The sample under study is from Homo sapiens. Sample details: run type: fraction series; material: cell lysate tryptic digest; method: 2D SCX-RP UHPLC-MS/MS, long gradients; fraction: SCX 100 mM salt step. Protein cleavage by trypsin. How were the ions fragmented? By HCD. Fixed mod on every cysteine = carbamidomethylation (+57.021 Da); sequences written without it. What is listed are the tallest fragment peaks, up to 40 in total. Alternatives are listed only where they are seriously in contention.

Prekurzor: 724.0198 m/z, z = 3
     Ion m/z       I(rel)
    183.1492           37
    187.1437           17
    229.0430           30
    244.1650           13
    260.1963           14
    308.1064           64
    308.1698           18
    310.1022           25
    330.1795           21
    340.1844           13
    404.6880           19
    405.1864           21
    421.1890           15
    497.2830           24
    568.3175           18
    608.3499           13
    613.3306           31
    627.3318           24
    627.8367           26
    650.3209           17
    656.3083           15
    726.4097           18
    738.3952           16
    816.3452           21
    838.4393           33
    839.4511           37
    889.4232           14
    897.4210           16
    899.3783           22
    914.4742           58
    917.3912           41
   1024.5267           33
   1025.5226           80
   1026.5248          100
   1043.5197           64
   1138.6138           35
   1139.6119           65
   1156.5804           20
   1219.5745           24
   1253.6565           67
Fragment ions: 260.1963 y2, 308.1698 b3, 340.1844 internal-PIE, 613.3306 y5, 627.3318 y11++, 627.8367 y11++ M+1, 656.3083 b6, 726.4097 y6, 816.3452 b7, 839.4511 y7-H2O, 899.3783 b8-H2O, 914.4742 y8, 917.3912 b8, 1025.5226 y9-H2O, 1026.5248 y9-H2O M+1, 1043.5197 y9, 1156.5804 y10, 1253.6565 y11
Peptide: VAHSFNCTPIEGMLSHQ(deam)LK (confidence 99%)
Molecular formula: C94H148N26O29S2
Cleavages seen: 10 of 18
Organism: Homo sapiens
Observed mass: 2169.038 Da
Stretches of unproven order: V1-H3, S4-N6, G12-M13, S15-Q17, L18-K19